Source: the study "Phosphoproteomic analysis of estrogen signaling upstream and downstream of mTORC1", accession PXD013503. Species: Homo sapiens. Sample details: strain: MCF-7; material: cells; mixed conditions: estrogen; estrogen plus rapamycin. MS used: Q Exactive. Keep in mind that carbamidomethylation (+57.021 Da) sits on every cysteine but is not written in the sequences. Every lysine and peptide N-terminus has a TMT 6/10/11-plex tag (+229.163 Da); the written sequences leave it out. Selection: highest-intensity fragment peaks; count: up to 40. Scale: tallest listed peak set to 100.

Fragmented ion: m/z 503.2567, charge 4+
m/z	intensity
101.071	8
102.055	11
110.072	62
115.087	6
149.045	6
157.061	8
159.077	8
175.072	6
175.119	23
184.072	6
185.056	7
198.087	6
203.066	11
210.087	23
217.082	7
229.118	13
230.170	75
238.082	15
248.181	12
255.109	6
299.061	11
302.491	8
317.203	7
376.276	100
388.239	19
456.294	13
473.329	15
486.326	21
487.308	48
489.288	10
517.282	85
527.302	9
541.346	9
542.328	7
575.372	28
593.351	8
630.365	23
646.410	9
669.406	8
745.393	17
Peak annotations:
| m/z | ion |
|---|---|
| 376.276 | y(1) |
| 575.372 | y(3) |
| 646.410 | y(4) |
| 317.203 | b(1) |
| 388.239 | b(2) |
| 517.282 | b(3) |
| 630.365 | b(4) |
| 745.393 | b(5) |
| 486.326 | y(2)-H2O |
| 487.308 | y(2)-NH3 |
| 489.288 | a(3) |
| 159.077 | internal TG |
| 175.072 | internal DS-CO |
| 185.056 | internal DS-H2O |
| 203.066 | internal DS |
| 217.082 | internal DT |
| 229.118 | internal ID |
| 101.071 | immonium Q |
| 102.055 | immonium E |
| 230.170 | whole tag |
Possible peptides:
1. SAEIDSDDTGGSAAQK - confident
Modifications: only the fixed ones
Chemical formula: C76[13C]8H138N20[15N]2O34
Theoretical neutral mass: 2008.9955 Da
Precursor mass error: +1.1 ppm
Organism: Homo sapiens
Neutral mass: 2008.998 Da
Residues the ladder does not order: S6-S12, A14-Q15